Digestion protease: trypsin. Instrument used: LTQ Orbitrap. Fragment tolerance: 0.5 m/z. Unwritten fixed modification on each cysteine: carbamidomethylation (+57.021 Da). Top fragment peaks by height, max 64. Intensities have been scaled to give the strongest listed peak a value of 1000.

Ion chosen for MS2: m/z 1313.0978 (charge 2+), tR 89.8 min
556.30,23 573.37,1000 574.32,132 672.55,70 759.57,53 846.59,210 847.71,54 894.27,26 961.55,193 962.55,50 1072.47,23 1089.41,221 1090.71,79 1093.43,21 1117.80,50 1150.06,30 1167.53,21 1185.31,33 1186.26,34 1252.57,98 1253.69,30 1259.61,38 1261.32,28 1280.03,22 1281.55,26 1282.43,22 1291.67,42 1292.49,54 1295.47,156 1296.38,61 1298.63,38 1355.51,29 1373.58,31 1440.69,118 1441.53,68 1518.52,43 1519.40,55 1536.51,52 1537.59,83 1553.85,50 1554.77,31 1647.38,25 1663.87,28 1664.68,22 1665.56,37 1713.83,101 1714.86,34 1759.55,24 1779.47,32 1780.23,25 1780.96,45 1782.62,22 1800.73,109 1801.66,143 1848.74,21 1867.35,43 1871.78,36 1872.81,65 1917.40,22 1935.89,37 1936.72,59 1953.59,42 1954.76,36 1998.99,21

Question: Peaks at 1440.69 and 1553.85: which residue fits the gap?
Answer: Peak-to-peak difference 113.16; matches leucine or isoleucine (L/I), residue mass 113.08.

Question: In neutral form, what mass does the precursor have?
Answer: The value is 2624.181 Da, the product of (m/z − 1.00728) and 2.

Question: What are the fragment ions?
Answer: 556.30 [y5-NH3]; 573.37 [y5]; 574.32 [y5 isotope]; 672.55 [y6]; 759.57 [y7]; 846.59 [y8]; 847.71 [y8 isotope]; 961.55 [y9]; 962.55 [y9 isotope]; 1089.41 [y10]; 1167.53 [b10-H2O]; 1252.57 [y11]; 1253.69 [y11 isotope]; 1291.67 [y12-H2O]; 1298.63 [b11-H2O]; 1355.51 [b12-H2O]; 1373.58 [b12]; 1440.69 [y13]; 1441.53 [y13 isotope]; 1553.85 [y14]; 1554.77 [y14 isotope]; 1713.83 [y15]; 1714.86 [y15 isotope]; 1800.73 [y16]; 1801.66 [y16 isotope]; 1848.74 [b16-H2O]; 1871.78 [y17]; 1935.89 [b17-H2O]; 1936.72 [b17-NH3]

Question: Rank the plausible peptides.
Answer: IYDQSFASCLMGYQDSSVPSTIR (99%)